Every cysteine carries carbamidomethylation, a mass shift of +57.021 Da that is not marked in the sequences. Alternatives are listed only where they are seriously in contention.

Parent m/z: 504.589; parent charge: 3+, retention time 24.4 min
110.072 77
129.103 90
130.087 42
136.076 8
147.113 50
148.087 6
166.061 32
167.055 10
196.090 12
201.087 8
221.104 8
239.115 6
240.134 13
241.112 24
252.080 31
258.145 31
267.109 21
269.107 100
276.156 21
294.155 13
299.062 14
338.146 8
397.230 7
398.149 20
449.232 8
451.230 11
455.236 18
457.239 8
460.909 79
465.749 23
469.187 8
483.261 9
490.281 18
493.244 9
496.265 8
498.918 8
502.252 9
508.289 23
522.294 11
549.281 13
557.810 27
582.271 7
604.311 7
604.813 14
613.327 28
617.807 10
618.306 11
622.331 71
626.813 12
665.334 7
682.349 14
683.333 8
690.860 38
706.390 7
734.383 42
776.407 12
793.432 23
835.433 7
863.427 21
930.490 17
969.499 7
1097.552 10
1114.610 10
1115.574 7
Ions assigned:
y(1) 147.11
y(6) 793.43
y(7) 930.49
y(7)^2 465.75
y(8)^2 522.29
y(9) 1114.61
y(9)^2 557.81
y(10)^2 622.33
y(11)^2 690.86
y(11)^3 460.91
b(2) 269.11
b(3) 398.15
b(4) 469.19
b(5) 582.27
b(11)^2 683.33
y(1)-H2O 129.10
y(1)-NH3 130.09
y(2)-NH3 258.15
y(6)-NH3 776.41
y(7)-NH3^2 457.24
y(10)-H2O^2 613.33
y(11)-NH3^2 682.35
a(2) 241.11
prec-NH3^3 498.92
EA internal 201.09
HE-CO internal 239.12
HE internal 267.11
HEA internal 338.15
HEAL internal 451.23
imm. H 110.07
Potential peptides:
- MHEALHNRFTQK - 99%
Elemental formula: C65H102N22O18S; Explained intensity: 66%; Cleavages seen: 7 of 11; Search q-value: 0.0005; Neutral mass: 1510.745 Da; Peptide ends: one end was not made by the enzyme

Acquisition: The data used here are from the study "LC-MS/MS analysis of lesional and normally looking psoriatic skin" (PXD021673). Derived from Homo sapiens. Conditions of this sample: material: healthy skin; clinical group: healthy volunteer. Protease: trypsin. Instrument and fragmentation method: Q Exactive, HCD.